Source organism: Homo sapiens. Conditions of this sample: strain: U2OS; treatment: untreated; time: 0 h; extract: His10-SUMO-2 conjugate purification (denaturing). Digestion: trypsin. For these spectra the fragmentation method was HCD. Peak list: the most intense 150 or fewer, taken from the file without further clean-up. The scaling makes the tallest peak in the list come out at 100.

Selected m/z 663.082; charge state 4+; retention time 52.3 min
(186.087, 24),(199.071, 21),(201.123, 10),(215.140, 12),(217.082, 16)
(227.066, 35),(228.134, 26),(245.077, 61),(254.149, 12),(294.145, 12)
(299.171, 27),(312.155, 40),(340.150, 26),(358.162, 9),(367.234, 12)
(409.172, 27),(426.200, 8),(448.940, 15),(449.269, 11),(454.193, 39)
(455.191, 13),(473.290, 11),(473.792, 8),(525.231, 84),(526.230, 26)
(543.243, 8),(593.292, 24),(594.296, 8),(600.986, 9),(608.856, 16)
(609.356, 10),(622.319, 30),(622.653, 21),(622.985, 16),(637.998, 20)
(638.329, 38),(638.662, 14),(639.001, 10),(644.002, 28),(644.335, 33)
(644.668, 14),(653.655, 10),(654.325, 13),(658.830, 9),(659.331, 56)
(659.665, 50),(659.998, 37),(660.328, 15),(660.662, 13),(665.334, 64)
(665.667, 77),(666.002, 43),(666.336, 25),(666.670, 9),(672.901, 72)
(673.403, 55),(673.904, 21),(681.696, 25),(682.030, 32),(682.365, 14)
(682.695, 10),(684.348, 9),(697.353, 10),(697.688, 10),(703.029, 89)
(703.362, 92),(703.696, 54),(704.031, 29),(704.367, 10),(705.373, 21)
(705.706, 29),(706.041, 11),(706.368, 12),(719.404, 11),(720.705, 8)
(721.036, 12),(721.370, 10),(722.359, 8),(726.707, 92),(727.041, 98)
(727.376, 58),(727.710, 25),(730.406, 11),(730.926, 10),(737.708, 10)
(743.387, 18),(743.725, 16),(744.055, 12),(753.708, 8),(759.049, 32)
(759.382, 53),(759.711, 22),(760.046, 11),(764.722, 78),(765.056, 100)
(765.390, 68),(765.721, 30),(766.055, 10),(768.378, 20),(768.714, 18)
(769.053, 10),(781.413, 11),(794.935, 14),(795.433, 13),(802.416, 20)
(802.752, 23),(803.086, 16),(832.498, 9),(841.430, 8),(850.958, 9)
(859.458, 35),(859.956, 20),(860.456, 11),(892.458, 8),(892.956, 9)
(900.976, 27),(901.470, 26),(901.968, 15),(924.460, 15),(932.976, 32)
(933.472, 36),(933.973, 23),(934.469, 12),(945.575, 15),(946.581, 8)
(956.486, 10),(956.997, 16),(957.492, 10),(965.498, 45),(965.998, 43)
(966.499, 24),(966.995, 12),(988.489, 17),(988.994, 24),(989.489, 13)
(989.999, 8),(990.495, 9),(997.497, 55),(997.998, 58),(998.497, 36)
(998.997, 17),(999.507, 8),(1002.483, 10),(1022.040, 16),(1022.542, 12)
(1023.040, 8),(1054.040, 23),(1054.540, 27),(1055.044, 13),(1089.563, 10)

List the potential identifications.
EDINAIEM[Oxidation]EEDKRDLISREISK (99%)

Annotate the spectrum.
719.404 is y_6, 945.575 is y_8, 473.290 is y_8²⁺, 608.856 is y_10²⁺, 672.901 is y_11²⁺, 448.940 is y_11³⁺, 794.935 is y_13²⁺, 859.458 is y_14²⁺, 932.976 is y_15²⁺, 622.319 is y_15³⁺, 997.497 is y_16²⁺, 665.334 is y_16³⁺, 1054.040 is y_17²⁺, 703.029 is y_17³⁺, 1089.563 is y_18²⁺, 726.707 is y_18³⁺, 764.722 is y_19³⁺, 802.416 is y_20³⁺, 245.077 is b_2, 358.162 is b_3, 543.243 is b_5, 900.976 is y_15-CH4SO²⁺, 924.460 is y_15-NH3²⁺, 965.498 is y_16-CH4SO²⁺, 988.489 is y_16-H2O²⁺, 1022.040 is y_17-CH4SO²⁺, 227.066 is b_2-H2O, 340.150 is b_3-H2O, 454.193 is b_4-H2O, 525.231 is b_5-H2O, 217.082 is a_2, 658.830 is parent-NH3⁴⁺, 186.087 is internal NA, 201.123 is internal IS, 228.134 is internal IN, 299.171 is internal INA, 473.792 is y_8²⁺+i, 526.230 is b_5-H2O+i, 609.356 is y_10²⁺+i, 622.653 is y_15³⁺+i, 622.985 is y_15³⁺+2i, 665.667 is y_16³⁺+i, 666.002 is y_16³⁺+2i, 666.336 is y_16³⁺+3i, 673.403 is y_11²⁺+i, 673.904 is y_11²⁺+2i, 703.362 is y_17³⁺+i, 703.696 is y_17³⁺+2i, 704.031 is y_17³⁺+3i, 727.041 is y_18³⁺+i, 727.376 is y_18³⁺+2i, 727.710 is y_18³⁺+3i, 765.056 is y_19³⁺+i, 765.390 is y_19³⁺+2i, 765.721 is y_19³⁺+3i, 795.433 is y_13²⁺+i, 802.752 is y_20³⁺+i, 803.086 is y_20³⁺+2i, 859.956 is y_14²⁺+i, 860.456 is y_14²⁺+2i, 933.472 is y_15²⁺+i, 933.973 is y_15²⁺+2i, 934.469 is y_15²⁺+3i, 946.581 is y_8+i, 965.998 is y_16-CH4SO²⁺+i, 966.499 is y_16-CH4SO²⁺+2i, 966.995 is y_16-CH4SO²⁺+3i, 988.994 is y_16-H2O²⁺+i, 989.489 is y_16-H2O²⁺+2i, 997.998 is y_16²⁺+i, 998.497 is y_16²⁺+2i, 998.997 is y_16²⁺+3i, 1022.542 is y_17-CH4SO²⁺+i, 1023.040 is y_17-CH4SO²⁺+2i, 1054.540 is y_17²⁺+i, 1055.044 is y_17²⁺+2i

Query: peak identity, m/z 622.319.
Peak m/z 622.319 -> y_15³⁺: the last 15 residues (MEEDKRDLISREISK), charge 3+.